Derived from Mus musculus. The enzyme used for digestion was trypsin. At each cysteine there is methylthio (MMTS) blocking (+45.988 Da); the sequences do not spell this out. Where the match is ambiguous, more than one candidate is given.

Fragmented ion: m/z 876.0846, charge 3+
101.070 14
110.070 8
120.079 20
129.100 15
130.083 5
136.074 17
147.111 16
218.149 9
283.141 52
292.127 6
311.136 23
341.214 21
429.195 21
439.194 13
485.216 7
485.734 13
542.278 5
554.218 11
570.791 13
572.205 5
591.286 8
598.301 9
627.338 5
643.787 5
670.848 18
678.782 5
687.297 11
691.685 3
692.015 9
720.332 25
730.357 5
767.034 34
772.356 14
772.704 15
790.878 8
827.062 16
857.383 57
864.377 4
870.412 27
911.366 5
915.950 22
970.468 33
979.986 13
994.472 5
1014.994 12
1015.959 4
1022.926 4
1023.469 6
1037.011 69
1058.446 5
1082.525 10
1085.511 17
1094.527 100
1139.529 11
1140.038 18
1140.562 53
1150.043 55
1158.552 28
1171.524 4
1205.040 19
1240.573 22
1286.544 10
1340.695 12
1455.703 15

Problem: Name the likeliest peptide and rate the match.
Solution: FYQN(deam)NKDFIDSLGLLHEQNMAK
Certainty: 0.98
Runners-up: none in contention

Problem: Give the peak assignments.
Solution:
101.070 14 Q immonium
110.070 8 H immonium
120.079 20 F immonium
129.100 15 y_1-H2O
130.083 5 y_1-NH3
136.074 17 Y immonium
147.111 16 y_1
218.149 9 y_2
283.141 52 a_2
292.127 6 YQ internal
311.136 23 b_2
341.214 21 ?
429.195 21 y_7^2
439.194 13 b_3
485.216 7 ?
485.734 13 y_8^2
542.278 5 y_9^2
554.218 11 b_4
570.791 13 y_10^2
572.205 5 ?
591.286 8 y_5
598.301 9 ?
627.338 5 y_11^2
643.787 5 b_10^2
670.848 18 y_12^2
678.782 5 b_11-NH3^2
687.297 11 b_11^2
691.685 3 ?
692.015 9 ?
720.332 25 y_6
730.357 5 ?
767.034 34 ?
772.356 14 b_13^2
772.704 15 y_20^3
790.878 8 ?
827.062 16 y_21^3
857.383 57 y_7
864.377 4 ?
870.412 27 parent-NH3^3
911.366 5 b_7
915.950 22 y_16^2
970.468 33 y_8
979.986 13 y_17^2
994.472 5 ?
1014.994 12 ?
1015.959 4 ?
1022.926 4 ?
1023.469 6 ?
1037.011 69 y_18^2
1058.446 5 b_8
1082.525 10 b_18^2
1085.511 17 y_19-H2O^2
1094.527 100 y_19^2
1139.529 11 b_19^2
1140.038 18 b_19^2+i
1140.562 53 y_10
1150.043 55 y_20-NH3^2
1158.552 28 y_20^2
1171.524 4 b_9
1205.040 19 b_20^2
1240.573 22 b_21^2
1286.544 10 b_10
1340.695 12 y_12
1455.703 15 y_13